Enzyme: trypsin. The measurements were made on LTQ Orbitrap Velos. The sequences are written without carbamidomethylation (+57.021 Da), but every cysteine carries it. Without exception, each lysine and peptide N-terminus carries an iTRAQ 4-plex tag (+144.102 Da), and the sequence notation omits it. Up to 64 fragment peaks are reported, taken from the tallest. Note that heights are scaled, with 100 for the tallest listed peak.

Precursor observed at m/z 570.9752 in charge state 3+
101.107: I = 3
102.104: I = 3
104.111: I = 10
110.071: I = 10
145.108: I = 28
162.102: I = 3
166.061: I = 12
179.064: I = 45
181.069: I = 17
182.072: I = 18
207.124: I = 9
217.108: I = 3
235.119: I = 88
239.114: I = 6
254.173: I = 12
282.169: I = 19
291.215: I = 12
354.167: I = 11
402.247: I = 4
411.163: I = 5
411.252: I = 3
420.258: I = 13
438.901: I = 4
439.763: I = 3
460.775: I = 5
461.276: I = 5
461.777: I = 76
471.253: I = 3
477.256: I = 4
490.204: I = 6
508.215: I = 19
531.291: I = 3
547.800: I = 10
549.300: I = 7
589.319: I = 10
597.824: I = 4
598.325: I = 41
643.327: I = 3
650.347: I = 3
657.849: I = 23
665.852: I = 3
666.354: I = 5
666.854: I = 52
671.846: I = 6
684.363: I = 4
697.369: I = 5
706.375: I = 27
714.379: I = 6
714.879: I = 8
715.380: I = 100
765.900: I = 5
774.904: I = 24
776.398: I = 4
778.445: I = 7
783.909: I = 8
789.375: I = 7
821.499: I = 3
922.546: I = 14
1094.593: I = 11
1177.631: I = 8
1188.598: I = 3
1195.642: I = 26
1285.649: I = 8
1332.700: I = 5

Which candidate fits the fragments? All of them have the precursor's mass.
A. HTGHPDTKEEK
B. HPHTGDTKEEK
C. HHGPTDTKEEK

B, namely HPHTGDTKEEK. b and y ions with a match: 10 for A, 16 for B and 10 for C.

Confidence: 99%
Fragment matches: 291.215 [y1], 420.258 [y2], 549.300 [y3], 821.499 [y4], 411.252 [y4^2], 922.546 [y5], 461.777 [y5^2], 1094.593 [y7], 547.800 [y7^2], 1195.642 [y8], 598.325 [y8^2], 1332.700 [y9], 666.854 [y9^2], 715.380 [y10^2], 477.256 [y10^3], 282.169 [b1], 789.375 [b6], 402.247 [y2-H2O], 531.291 [y3-H2O], 1177.631 [y8-H2O], 589.319 [y8-H2O^2], 657.849 [y9-H2O^2], 706.375 [y10-H2O^2], 254.173 [a1], 207.124 [int(PH-CO)], 235.119 [int(PH)], 239.114 [int(HT)], 411.163 [int(HTGD)], 508.215 [int(PHTGD)], 110.071 [H immonium], 145.108 [tag ion]